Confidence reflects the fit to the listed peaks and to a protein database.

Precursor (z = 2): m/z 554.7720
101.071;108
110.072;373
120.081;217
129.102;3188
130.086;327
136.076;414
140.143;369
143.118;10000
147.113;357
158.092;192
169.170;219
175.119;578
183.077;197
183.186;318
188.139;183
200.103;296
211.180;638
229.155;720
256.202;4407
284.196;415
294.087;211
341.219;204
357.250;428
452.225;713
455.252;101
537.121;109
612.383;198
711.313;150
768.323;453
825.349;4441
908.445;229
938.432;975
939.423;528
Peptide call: [Carbamidomethyl]-LLGGSGDNYR, 0.90
Modifications: carbamidomethylation on the N-terminus
Elemental formula: C46H73N15O17
Precursor error: -1.3 ppm
Bonds covered: 6 of 9
From protein: Isoform 2 of Dermokine (DMKN, Q6E0U4-2)
Protein positions: 307-316
Taxon: Homo sapiens
Precursor neutral mass: 1107.529 Da
Order not shown by the fragments: S5-D7, N8-Y9
Explained peaks: y1 +R (175.12), y3 +NY (452.23), y6 +SGD (711.31), y7 +G (768.32), y8 +G (825.35), y9 +L (938.43), b2 +[Carbamidomethyl]-LL (284.20), b3 +G (341.22), y1-NH3 (158.09), a1 (143.12), a2 (256.20), Imm-Y (136.08)

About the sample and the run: The sample was taken from Homo sapiens. Tape-stripped stratum corneum; RapiGest extraction with sonication and heating, TCEP reduction, iodoacetamide alkylation, trypsin digestion, Oasis HLB desalting; label-free LC-MS/MS on Q Exactive. Recorded for this sample: material: skin stratum corneum (tape strip); clinical group: normal skin. Protease for the digest: trypsin. Instrument: Q Exactive (fragmentation by HCD).